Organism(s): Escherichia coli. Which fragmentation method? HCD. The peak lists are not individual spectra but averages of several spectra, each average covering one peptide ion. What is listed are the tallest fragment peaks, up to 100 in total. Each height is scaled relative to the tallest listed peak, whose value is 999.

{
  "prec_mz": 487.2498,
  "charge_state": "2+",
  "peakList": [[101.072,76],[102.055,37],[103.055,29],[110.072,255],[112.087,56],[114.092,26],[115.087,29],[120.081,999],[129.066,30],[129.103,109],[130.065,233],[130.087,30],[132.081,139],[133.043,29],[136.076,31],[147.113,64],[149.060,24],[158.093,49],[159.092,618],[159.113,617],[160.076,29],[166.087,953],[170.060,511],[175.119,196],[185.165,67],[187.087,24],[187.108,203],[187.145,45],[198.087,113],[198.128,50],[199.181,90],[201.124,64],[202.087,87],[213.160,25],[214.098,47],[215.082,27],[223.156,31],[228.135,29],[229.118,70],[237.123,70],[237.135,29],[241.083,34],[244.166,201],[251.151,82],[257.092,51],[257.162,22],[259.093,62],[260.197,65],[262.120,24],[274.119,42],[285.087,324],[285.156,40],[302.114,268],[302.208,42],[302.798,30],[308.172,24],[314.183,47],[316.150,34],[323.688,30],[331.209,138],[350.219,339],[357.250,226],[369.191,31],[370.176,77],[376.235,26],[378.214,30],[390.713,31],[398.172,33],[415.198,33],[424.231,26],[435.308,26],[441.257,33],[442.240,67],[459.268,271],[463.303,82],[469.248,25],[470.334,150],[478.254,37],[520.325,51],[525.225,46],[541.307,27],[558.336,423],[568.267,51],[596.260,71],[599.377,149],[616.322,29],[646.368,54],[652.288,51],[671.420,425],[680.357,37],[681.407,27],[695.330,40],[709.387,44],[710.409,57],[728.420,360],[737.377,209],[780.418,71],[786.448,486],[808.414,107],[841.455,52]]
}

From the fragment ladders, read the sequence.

A precursor at m/z 487.2498 with charge 2+ means a neutral mass of 972.485 Da.

From a start of one proton (1.007), the b ions read from the N-terminal end:
b2 213.160: +212.153 = a gap consistent with L/I + V
b3 350.219: +137.059 = H
b4 463.303: +113.084 = L/I
b5 520.325: +57.022 = G
b? 680.357: +160.032 = a gap consistent with C + G
b? 737.377: +57.020 = G
b? 808.414: +71.037 = A
Whole peptide (MH+, less water) minus the last b ion: 147.07 = F

Partial sequence: <gap 212.153>HLG<gap 160.032>GAF. Leu and Ile weigh the same, so both are written L.

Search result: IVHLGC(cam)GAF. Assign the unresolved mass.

IV accounts for the 212.153 gap (calc. 212.152).
C(cam) accounts for the 160.032 gap (calc. 160.031).
Calculated mass 972.485 Da; observed 972.485 Da.

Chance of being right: 99%
Fragment annotation: 110.072 (imm(H)), 120.081 (imm(F)), 133.043 (imm(C(cam))), 166.087 (y1), 185.165 (a2), 213.160 (b2), 237.123 (y2), 308.172 (int HLG), 350.219 (b3), 369.191 (b7^2), 435.308 (a4), 463.303 (b4), 520.325 (b5), 680.357 (b6), 709.387 (a7), 737.377 (b7), 780.418 (a8), 808.414 (b8)